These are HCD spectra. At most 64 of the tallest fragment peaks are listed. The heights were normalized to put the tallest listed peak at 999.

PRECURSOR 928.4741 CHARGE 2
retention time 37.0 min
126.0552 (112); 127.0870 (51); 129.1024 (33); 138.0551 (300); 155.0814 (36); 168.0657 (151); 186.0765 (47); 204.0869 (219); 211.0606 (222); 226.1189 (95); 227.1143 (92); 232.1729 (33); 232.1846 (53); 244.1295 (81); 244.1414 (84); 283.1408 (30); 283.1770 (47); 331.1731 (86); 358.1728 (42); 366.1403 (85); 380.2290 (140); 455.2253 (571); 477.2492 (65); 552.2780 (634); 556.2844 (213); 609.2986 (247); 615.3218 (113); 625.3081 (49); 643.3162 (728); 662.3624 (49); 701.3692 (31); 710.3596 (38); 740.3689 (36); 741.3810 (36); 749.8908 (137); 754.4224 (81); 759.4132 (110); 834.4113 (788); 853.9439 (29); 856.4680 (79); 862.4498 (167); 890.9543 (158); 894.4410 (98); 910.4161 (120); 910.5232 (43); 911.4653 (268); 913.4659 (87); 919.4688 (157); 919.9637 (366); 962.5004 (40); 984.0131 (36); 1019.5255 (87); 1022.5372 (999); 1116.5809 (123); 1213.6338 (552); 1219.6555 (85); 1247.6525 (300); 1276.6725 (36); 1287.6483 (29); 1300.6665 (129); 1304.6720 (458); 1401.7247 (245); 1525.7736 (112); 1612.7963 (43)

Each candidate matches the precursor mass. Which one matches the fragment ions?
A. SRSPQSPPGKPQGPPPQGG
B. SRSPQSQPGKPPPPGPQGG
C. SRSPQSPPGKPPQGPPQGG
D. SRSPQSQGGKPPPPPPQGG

Choose A, SRSPQSPPGKPQGPPPQGG. b and y ion matches: 26 for A, 14 for B, 22 for C and 17 for D.

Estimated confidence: near certain
Interpreted peaks: 358.17 y4 | 455.23 y5 +P | 552.28 y6 +P | 609.30 y7 +G | 834.41 y9 +PQ | 962.50 y10 +K | 1019.53 y11 +G | 1116.58 y12 +P | 1213.63 y13 +P | 1300.67 y14 +S | 1525.77 y16 +PQ | 1612.80 y17 +S | 244.14 b2 +SR | 331.17 b3 +S | 556.28 b5 +PQ | 643.32 b6 +S | 740.37 b7 +P | 894.44 b9 +PG | 1022.54 b10 +K | 1247.65 b12 +PQ | 1304.67 b13 +G | 1401.72 b14 +P | 701.37 b14(2+) | 749.89 b15(2+) +P | 862.45 b17(2+) +PQ | 890.95 b18(2+) +G | 227.11 b2-NH3 | 625.31 b6-H2O | 615.32 b12-H2O(2+) | 1287.65 b13-NH3 | 741.38 b15-NH3(2+) | 1219.66 a12 | 1276.67 a13 | 919.47 prec-H2O(2+) | 919.96 prec-NH3(2+) | 127.09 int PG-CO | 155.08 int PG | 226.12 int PQ | 283.14 int PQG | 283.18 int PGK | 380.23 int PPGK | 477.25 int PQGPP